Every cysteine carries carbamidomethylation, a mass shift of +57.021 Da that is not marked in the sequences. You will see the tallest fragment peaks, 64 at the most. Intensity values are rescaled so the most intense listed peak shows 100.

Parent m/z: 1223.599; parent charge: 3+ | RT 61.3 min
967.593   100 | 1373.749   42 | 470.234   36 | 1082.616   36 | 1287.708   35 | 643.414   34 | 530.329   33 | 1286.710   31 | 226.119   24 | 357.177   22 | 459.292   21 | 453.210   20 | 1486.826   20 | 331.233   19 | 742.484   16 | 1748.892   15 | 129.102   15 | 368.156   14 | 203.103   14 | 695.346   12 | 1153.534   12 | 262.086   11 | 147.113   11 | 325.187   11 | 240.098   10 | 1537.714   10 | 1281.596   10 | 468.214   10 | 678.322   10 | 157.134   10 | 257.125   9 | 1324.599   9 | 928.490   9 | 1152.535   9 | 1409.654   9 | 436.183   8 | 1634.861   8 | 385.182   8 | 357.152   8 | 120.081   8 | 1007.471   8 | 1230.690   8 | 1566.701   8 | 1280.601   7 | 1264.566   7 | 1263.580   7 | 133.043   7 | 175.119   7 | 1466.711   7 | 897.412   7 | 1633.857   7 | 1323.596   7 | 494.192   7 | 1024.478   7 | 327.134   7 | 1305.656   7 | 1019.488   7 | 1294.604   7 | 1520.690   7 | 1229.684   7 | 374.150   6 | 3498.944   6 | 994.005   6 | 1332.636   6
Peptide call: LAGNNPQGGSQQQQ[Deamidated]QQQQNM[Oxidation]LSGFDPQVLAQALK [unlikely] / LAGNNPQGGSQQQ[Deamidated]QQQQQNM[Oxidation]LSGFDPQVLAQALK [unlikely] / LAGNNPQGGSQQQQQQQQN[Deamidated]M[Oxidation]LSGFDPQVLAQALK [unlikely] / LAGNNPQGGSQQQQQ[Deamidated]QQQNM[Oxidation]LSGFDPQVLAQALK [unlikely]
The site of the modification is ambiguous.
Precursor neutral mass: 3667.775 Da
Peak annotations, taking the likeliest candidate: immonium F = 120.081; y1-H2O = 129.102; y1 = 147.113; a2 = 157.134; int. PQ = 226.119; int. QQ = 257.125; int. NM[Oxidation] = 262.086; int. PQV = 325.187; y3 = 331.233; int. AGNN = 357.152; int. QQQ = 385.182; b5-NH3 = 453.210; y4 = 459.292; b5 = 470.234; y5 = 530.329; y6 = 643.414; b7-NH3 = 678.322; b7 = 695.346; y7 = 742.484; y9 = 967.593; y18-NH3++ = 994.005; b11 = 1024.478; y10 = 1082.616; b12 = 1152.535; b12 M+1 = 1153.534; y11 = 1229.684; y11 M+1 = 1230.690; b13-NH3 = 1263.580; b13 = 1280.601; b13 M+1 = 1281.596; y12 = 1286.710; y12 M+1 = 1287.708; y13 = 1373.749; b14 = 1409.654; y14 = 1486.826; b15-NH3 = 1520.690; b15 = 1537.714; y15 = 1633.857; y15 M+1 = 1634.861

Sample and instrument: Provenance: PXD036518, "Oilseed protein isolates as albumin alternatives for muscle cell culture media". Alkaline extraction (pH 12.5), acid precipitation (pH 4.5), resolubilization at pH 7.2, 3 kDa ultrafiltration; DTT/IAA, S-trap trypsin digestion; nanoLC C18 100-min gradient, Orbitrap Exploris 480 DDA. Recorded for this sample: organism: Brassica napus; material: rapeseed protein isolate; extract: alkaline extraction, acid precipitation, soluble at pH 7.2, ultrafiltration 3 kDa. Proteolysis: trypsin. The instrument in this experiment was Orbitrap Exploris 480; ions were fragmented by HCD.